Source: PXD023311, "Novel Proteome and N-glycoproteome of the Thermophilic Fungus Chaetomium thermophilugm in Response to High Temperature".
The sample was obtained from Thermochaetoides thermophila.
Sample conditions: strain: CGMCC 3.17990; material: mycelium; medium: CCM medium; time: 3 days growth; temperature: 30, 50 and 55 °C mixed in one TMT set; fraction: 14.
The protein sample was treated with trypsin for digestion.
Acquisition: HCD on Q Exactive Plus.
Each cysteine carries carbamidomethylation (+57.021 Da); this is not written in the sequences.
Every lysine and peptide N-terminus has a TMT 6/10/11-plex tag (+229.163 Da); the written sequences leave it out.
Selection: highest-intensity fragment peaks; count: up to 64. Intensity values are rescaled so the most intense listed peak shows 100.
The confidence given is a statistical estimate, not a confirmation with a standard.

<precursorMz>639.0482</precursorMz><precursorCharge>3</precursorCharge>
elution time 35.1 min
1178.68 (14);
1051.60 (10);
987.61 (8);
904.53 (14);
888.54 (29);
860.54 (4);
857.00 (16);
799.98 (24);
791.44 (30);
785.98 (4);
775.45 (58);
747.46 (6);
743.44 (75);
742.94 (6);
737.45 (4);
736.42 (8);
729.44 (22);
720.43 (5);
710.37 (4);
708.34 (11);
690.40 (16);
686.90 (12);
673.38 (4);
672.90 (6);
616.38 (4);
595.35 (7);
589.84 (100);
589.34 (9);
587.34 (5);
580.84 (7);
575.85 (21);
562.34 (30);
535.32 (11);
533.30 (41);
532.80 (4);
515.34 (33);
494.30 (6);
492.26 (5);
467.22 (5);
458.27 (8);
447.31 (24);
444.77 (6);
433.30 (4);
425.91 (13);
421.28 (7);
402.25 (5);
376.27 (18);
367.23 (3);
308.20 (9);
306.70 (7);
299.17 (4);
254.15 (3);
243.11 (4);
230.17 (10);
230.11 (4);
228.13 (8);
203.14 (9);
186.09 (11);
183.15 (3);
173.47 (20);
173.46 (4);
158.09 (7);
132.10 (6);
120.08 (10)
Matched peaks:
imm(F): 120.08
y1: 132.10
y2: 203.14
tag ion: 230.17
y3-H2O: 299.17
int(LPP): 308.20
int(LPPI): 421.28
b2: 492.26
b5(2+): 533.30
int(PPILN): 535.32
b6-H2O(2+): 580.84
b6(2+): 589.84
b8(2+): 686.90
b4: 708.34
y7-NH3: 720.43
y7: 737.45
b9(2+): 743.44
b10(2+): 799.98
b11(2+): 857.00
b6: 1178.68
Best hit: FDTDKLPPILNAL (confidence 99%)
PTMs: only the fixed ones; Monoisotopic mass: 1914.1232 Da; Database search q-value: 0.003; Species: Chaetomium thermophilum